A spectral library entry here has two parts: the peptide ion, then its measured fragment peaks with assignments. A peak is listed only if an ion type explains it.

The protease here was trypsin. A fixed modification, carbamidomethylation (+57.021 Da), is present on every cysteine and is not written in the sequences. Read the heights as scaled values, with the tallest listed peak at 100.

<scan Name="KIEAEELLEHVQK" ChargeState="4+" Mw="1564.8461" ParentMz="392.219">
<x>753.43 640.34 622.33 571.30 543.32 511.30 442.27 380.19 374.24 371.23 275.17 258.14 257.16 224.17 213.12 147.11 130.09 129.10 110.07</x>
<rel>24.1 40.7 12.1 13.2 9.0 37.5 37.1 12.0 25.1 32.3 12.2 10.9 23.5 10.4 11.7 37.6 26.8 100.0 66.2</rel>
<label>"y6+" "y5+" "y5-H2O+" "b5+" "a5+" "y4+" "b4+" "internal LEH" "y3+" "b3+" "y2+" "y2-NH3+" "y2-H2O+" "b2-H2O+" "b4-NH3++" "y1+" "y1-NH3+" "y1-H2O+" "imm. H"</label>
</scan>
Confidence: near certain, 99%

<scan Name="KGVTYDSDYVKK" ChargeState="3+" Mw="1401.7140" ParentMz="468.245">
<x>866.39 854.43 836.42 739.40 664.33 652.37 647.31 549.30 537.34 481.16 386.24 374.28 370.20 369.21 368.23 366.13 285.19 279.10 275.21 269.17 258.14 257.20 251.10 228.17 203.07 175.07 157.10 147.11 136.08 130.09 129.10</x>
<rel>7.1 14.8 4.3 17.3 13.7 13.2 4.3 15.0 21.8 4.5 20.4 15.0 7.4 4.4 21.4 8.5 8.9 12.5 25.6 7.6 4.5 7.6 4.3 8.3 5.0 4.4 5.9 20.5 100.0 16.0 87.8</rel>
<label>"b8+" "y7+" "y7-H2O+" "y6+" "b6+" "y5+" "b6-NH3+" "b5+" "y4+" "internal YDSD" "b4+" "y3+" "y6++" "b4-NH3+" "b4-H2O+" "internal YDS" "b3+" "internal YD" "y2+" "y4++" "internal GVT" "a3+" "internal YD-CO" "internal VK" "internal DS" "internal DS-CO" "internal GV" "y1+" "imm. Y" "y1-NH3+" "y1-H2O+"</label>
</scan>
Confidence: near certain, 99%

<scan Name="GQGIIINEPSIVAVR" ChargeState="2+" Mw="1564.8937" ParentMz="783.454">
<x>1210.71 1097.63 984.55 870.51 741.46 469.28 452.25 441.28 356.19 345.22 339.16 328.20 284.20 274.19 243.11 226.08 186.09 175.12 169.06</x>
<rel>69.9 91.2 93.2 21.1 100.0 21.6 5.4 9.4 35.7 7.5 6.6 28.2 8.2 5.7 54.1 8.1 45.9 9.5 6.8</rel>
<label>"y11+" "y10+" "y9+" "y8+" "y7+" "b5+" "b5-NH3+" "a5+" "b4+" "y3+" "b4-NH3+" "y3-NH3+" "internal GII" "y2+" "b3+" "b3-NH3+" "b2+" "y1+" "b2-NH3+"</label>
</scan>
Confidence: near certain, 99%

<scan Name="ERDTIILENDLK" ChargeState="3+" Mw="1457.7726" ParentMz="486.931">
<x>844.48 731.39 618.31 615.31 600.30 587.31 502.22 474.23 401.18 375.22 260.20 147.11 130.09 129.10 102.06</x>
<rel>10.8 49.9 13.6 63.9 9.1 42.5 39.2 7.1 7.6 9.4 13.9 53.6 33.5 100.0 22.7</rel>
<label>"y7+" "y6+" "y5+" "b5+" "b10++" "a5+" "b4+" "a4+" "b3+" "y3+" "y2+" "y1+" "y1-NH3+" "y1-H2O+" "a1+"</label>
</scan>
Confidence: near certain, 99%